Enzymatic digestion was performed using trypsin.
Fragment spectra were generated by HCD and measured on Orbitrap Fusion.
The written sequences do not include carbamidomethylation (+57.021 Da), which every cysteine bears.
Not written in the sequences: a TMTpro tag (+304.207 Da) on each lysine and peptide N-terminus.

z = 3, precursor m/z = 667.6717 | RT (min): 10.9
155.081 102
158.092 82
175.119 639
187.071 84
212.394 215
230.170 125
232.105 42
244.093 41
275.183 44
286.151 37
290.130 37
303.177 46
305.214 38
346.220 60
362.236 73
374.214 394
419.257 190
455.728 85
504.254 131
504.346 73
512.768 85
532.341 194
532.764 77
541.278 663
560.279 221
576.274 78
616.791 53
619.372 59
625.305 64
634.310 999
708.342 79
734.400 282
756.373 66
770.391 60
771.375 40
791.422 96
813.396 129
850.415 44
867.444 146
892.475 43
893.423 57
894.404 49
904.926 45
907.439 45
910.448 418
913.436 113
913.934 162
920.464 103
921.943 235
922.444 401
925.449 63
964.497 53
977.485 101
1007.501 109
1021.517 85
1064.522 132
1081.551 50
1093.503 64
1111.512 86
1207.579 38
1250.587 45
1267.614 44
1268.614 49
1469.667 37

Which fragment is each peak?
y1: 175.119
y2: 303.177
y3: 374.214
y5: 560.279
y10 2+: 512.768
y11: 1081.551
y11 2+: 541.278
y13: 1267.614
y13 2+: 634.310
y15: 1469.667
b1: 362.236
b2: 419.257
b3: 532.341
b4: 619.372
b5: 734.400
b6: 791.422
b7: 920.464
b8: 977.485
y1-NH3: 158.092
y2-NH3: 286.151
y7-NH3: 756.373
y8-NH3: 813.396
y9-NH3: 910.448
y9-NH3 2+: 455.728
y10-NH3: 1007.501
y10-NH3 2+: 504.254
y11-NH3: 1064.522
y11-NH3 2+: 532.764
y13-NH3: 1250.587
y13-H2O 2+: 625.305
a3: 504.346
a7: 892.475
int. GP: 155.081
int. GE: 187.071
int. GEG: 244.093
cleaved tag: 305.214
y13 13C: 1268.614

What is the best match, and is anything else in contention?
GGLSDGEGPPGGRGEAQR (0.99)

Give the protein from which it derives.
Synaptic vesicle glycoprotein 2A (Sv2a, Q02563), residues 124 to 141.

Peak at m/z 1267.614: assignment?
Ion y13 is the peak at m/z 1267.614: the last 13 residues (GEGPPGGRGEAQR), charge 1+.

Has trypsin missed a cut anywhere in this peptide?
Total missed: 1 (after R13).